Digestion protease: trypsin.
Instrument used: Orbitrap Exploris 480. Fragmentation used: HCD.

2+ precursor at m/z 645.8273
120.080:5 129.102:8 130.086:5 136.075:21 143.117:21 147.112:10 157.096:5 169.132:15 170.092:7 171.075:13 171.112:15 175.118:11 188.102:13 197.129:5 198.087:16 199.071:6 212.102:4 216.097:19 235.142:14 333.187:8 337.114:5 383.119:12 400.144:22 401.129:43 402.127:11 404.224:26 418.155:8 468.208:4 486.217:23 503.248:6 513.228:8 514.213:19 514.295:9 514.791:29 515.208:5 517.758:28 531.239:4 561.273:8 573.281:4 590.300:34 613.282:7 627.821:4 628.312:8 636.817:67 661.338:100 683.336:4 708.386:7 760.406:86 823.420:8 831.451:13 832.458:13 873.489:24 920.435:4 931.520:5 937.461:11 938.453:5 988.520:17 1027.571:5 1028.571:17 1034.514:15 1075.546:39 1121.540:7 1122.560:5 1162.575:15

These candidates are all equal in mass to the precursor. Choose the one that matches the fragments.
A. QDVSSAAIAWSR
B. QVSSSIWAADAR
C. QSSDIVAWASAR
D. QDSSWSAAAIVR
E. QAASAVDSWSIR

Option: C; peptide: QSSDIVAWASAR. b and y ions matched: 2 for A, 3 for B, 13 for C, 4 for D and 2 for E.

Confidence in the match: secure, 99%
Peak assignments: 175.12: y1 +R; 333.19: y3 +SA; 404.22: y4 +A; 590.30: y5 +W; 661.34: y6 +A; 760.41: y7 +V; 873.49: y8 +I; 988.52: y9 +D; 1075.55: y10 +S; 1162.58: y11 +S; 216.10: b2 +QS; 418.16: b4 +SD; 531.24: b5 +I; 198.09: b2-18; 199.07: b2-17; 400.14: b4-18; 401.13: b4-17; 513.23: b5-18; 514.21: b5-17; 613.28: b6-17; 683.34: b7-18; 188.10: a2; 636.82: precursor-18^2; 143.12: VA-28 internal; 171.11: VA internal